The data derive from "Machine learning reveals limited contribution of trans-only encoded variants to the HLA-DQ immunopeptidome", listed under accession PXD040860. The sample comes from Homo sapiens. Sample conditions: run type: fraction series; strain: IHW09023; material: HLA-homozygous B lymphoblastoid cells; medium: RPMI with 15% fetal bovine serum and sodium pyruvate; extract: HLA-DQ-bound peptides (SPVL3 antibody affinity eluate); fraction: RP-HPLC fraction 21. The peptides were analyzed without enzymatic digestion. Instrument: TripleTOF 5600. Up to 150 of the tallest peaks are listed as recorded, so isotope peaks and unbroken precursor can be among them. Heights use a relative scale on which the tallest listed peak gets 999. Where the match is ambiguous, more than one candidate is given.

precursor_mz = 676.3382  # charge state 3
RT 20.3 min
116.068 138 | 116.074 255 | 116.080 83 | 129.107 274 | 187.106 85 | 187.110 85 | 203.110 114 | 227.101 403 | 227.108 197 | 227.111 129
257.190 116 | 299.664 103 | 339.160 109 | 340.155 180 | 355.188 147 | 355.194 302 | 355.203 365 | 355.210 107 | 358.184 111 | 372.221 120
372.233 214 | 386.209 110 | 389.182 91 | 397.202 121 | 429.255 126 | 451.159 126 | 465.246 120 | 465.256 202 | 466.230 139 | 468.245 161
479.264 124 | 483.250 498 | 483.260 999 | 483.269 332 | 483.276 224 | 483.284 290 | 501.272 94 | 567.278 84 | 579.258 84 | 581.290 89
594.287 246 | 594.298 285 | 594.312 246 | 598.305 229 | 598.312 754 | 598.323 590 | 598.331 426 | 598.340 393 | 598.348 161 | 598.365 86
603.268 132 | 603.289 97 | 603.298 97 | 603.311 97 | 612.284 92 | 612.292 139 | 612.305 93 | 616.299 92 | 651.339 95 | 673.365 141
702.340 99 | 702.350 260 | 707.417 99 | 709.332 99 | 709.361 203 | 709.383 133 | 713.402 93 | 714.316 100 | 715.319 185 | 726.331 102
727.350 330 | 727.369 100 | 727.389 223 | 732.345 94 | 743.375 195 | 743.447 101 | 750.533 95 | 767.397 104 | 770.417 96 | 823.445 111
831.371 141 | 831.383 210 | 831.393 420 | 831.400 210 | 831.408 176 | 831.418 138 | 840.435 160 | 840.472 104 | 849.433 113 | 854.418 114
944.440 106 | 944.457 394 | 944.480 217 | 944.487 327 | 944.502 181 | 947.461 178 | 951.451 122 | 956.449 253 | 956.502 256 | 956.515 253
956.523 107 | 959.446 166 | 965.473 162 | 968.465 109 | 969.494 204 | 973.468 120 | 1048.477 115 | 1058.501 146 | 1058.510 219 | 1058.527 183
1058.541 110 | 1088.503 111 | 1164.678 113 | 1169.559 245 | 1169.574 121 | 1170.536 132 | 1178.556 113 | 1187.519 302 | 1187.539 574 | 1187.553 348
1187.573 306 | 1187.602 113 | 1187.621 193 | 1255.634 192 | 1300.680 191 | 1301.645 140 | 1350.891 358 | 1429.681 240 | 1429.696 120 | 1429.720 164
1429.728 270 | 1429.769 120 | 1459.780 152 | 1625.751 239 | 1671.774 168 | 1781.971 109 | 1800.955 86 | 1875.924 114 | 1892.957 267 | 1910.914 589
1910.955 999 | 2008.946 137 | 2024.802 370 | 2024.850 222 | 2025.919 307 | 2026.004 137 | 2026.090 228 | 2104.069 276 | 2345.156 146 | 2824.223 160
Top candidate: VDMKEVELNELEPEKQP (0.99)
Modified residues: none; Molecular formula: C87H143N21O32S; Theoretical neutral mass: 2025.9929 Da; Intensity explained: 23%; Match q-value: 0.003; Protein match: Amino acid transporter heavy chain SLC3A2 (SLC3A2, P08195); Protein's organism: Homo sapiens
Peak assignments:
* 187.106 = a2
* 227.101 = y2-NH3
* 299.664 = y5++
* 355.194 = y3-NH3
* 372.221 = y3
* 483.260 = y4-H2O
* 501.272 = y4
* 581.290 = y5-NH3
* 594.287 = b10++
* 598.323 = y5
* 603.289 = b5
* 702.350 = b6
* 709.361 = y6-H2O
* 727.350 = y6
* 831.393 = b7
* 840.435 = y7
* 944.480 = b8
* 947.461 = b16-H2O++
* 969.494 = y8
* 1058.527 = b9
* 1169.559 = b10-H2O
* 1170.536 = b10-NH3
* 1187.553 = b10
* 1429.681 = b12
* 1910.914 = y16-NH3